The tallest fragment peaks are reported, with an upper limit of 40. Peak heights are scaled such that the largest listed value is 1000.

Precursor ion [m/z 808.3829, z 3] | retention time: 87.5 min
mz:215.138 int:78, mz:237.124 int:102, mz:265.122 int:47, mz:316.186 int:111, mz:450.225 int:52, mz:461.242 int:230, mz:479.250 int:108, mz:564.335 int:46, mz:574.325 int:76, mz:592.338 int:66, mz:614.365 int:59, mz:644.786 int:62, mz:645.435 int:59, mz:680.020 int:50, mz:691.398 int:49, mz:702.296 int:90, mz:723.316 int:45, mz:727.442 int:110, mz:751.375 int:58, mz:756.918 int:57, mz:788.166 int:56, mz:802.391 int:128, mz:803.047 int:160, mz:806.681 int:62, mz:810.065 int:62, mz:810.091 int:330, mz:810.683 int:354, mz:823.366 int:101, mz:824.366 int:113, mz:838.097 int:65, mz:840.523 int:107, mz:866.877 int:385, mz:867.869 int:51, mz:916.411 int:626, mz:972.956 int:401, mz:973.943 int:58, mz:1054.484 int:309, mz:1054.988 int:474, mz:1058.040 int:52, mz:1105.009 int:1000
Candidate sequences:
#1 TITYIVSELDEMEREEFYR	99%
Mods: none; Chemical formula: C107H163N25O37S; Calculated monoisotopic mass: 2422.1362 Da; Explained intensity: 68%; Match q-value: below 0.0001; Observed mass: 2422.127 Da; Residues whose order the peaks leave open: T1-I2, E8-L9, E11-E13, R14-R19
Peak identities:
m/z 450.225: y6^2+
m/z 644.786: y9^2+
m/z 702.296: y10^2+
m/z 823.366: y12^2+
m/z 866.877: y13^2+
m/z 916.411: y14^2+
m/z 972.956: y15^2+
m/z 1054.484: y16^2+
m/z 1105.009: y17^2+
m/z 215.138: b2
m/z 316.186: b3
m/z 479.250: b4
m/z 592.338: b5
m/z 691.398: b6
m/z 461.242: b4-H2O
m/z 574.325: b5-H2O
m/z 564.335: a5
m/z 802.391: precursor-H2O^3+
m/z 1054.988: y16^2+ M+1

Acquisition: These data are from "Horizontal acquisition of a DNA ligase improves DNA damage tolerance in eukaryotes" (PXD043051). Sampled organism(s): Adineta vaga. Conditions of this sample: material: whole animal soluble protein extract. The proteins were cleaved with trypsin. Instrument of acquisition: timsTOF Pro.